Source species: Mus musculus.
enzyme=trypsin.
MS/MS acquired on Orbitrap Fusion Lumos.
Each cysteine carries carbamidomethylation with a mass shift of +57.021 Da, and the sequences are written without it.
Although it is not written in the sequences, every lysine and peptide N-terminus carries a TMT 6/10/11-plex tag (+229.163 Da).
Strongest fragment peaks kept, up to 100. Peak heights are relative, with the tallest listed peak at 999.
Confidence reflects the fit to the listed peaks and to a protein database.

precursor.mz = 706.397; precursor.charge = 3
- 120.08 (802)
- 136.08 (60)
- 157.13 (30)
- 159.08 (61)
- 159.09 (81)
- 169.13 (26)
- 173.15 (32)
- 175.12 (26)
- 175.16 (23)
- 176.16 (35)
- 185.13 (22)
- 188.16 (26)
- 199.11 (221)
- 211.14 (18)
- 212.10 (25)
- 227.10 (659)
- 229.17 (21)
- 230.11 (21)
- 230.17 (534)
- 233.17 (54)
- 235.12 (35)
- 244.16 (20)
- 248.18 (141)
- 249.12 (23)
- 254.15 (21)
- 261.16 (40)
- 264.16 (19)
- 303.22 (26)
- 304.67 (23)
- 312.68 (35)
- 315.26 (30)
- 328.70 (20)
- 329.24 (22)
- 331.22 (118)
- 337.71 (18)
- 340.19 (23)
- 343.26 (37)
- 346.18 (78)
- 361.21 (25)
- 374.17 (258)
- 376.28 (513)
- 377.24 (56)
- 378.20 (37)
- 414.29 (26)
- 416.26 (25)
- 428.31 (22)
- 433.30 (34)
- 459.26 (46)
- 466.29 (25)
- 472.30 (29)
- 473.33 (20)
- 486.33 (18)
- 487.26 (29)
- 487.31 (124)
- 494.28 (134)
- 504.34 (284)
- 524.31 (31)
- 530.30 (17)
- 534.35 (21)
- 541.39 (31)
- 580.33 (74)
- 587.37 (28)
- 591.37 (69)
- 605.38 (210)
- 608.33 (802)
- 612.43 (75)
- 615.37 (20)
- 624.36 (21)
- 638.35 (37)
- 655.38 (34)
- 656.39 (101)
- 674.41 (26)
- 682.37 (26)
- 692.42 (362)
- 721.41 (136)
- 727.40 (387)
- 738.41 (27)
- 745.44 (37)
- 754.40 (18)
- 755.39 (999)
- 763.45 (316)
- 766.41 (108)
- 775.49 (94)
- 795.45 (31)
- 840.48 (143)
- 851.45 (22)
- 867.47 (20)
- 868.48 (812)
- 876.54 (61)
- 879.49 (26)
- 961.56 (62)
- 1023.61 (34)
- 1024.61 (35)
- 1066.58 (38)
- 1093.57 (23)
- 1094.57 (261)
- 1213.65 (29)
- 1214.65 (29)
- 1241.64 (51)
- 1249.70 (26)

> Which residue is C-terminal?
Lysine, written K.

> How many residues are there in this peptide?
It contains 14 residues.

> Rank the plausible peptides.
TYNFLPEFLASTQK, high, 99%

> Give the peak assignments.
120.08: F immonium
136.08: Y immonium
157.13: int LA-CO
159.08: int AS
185.13: int LA
199.11: int PE-CO
211.14: int LP
212.10: int TQ-H2O
227.10: int PE
230.11: int TQ
230.17: intact tag
233.17: int FL-CO
244.16: y2-NH3++
261.16: int FL
303.22: a1+
331.22: b1+
337.71: y4-H2O++
340.19: int LPE
374.17: int PEF
376.28: y1+
466.29: a2+
486.33: y2-H2O+
487.26: int FLPE
487.31: y2-NH3+
494.28: b2+
504.34: y2+
580.33: a3+
587.37: y3-H2O+
605.38: y3+
608.33: b3+
674.41: y4-H2O+
692.42: y4+
727.40: a4+
745.44: y5-H2O+
755.39: b4+
763.45: y5+
840.48: a5+
851.45: b5-NH3+
868.48: b5+
876.54: y6+
1023.61: y7+
1024.61: y7+ 13C
1066.58: a7+
1094.57: b7+
1213.65: a8+
1214.65: a8+ 13C
1241.64: b8+
1249.70: y9+

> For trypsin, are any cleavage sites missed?
There are none.